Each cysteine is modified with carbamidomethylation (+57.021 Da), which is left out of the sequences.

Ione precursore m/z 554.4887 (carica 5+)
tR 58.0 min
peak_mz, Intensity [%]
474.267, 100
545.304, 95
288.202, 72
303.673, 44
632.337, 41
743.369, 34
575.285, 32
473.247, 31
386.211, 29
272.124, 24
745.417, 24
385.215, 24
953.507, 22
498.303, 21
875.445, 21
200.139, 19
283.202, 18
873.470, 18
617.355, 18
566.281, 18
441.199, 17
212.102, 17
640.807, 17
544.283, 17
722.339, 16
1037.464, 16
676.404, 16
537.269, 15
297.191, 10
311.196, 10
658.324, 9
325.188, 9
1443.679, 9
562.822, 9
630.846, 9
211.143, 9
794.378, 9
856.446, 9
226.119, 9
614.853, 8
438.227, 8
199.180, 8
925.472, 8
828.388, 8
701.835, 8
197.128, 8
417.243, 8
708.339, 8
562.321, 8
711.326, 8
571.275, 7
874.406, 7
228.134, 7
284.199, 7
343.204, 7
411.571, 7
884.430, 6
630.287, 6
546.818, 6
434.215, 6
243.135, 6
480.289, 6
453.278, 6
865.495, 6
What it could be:
- AANKIYYTHSMYPGGLKQISAGELR (high)
Modifications: none
Molecular formula: C124H194N34O36S
Calculated monoisotopic mass: 2767.4116 Da
Precursor error: -1.6 ppm
Bonds covered: 15 of 24
Protein's organism: Streptococcus mutans
Observed mass: 2767.407 Da
Order not shown by the fragments: A1-K4, Y6-T8, H9-S10, G14-L16, L24-R25
Explained peaks: int PGG = 212.102, int GGL = 228.134, int EL = 243.135, y2+ = 288.202, int PGGL = 325.188, b4+ = 385.215, y3+ = 417.243, int PGGLK = 453.278, y4+ = 474.267, b5-H2O+ = 480.289, b5+ = 498.303, y5+ = 545.304, b10-H2O++ = 566.281, b10++ = 575.285, y12++ = 614.853, y6+ = 632.337, b11++ = 640.807, b12++ = 722.339, y7+ = 745.417, y8-NH3+ = 856.446, y8+ = 873.470, b16++ = 884.430, b8+ = 925.472, b12+ = 1443.679
Probably co-isolated: GDVLIEYSENASPNR, charge 3, m/z 555.27; its peaks: b3+ = 272.124, y3+ = 386.211, y4+ = 473.247, y5+ = 544.283, y6+ = 658.324, y9+ = 1037.464

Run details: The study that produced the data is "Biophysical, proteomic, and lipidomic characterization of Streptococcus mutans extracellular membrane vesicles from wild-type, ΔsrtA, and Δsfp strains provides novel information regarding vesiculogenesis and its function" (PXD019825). In terms of species, the sample is from Streptococcus mutans serotype C. Enzyme: trypsin. Which instrument? Q Exactive HF.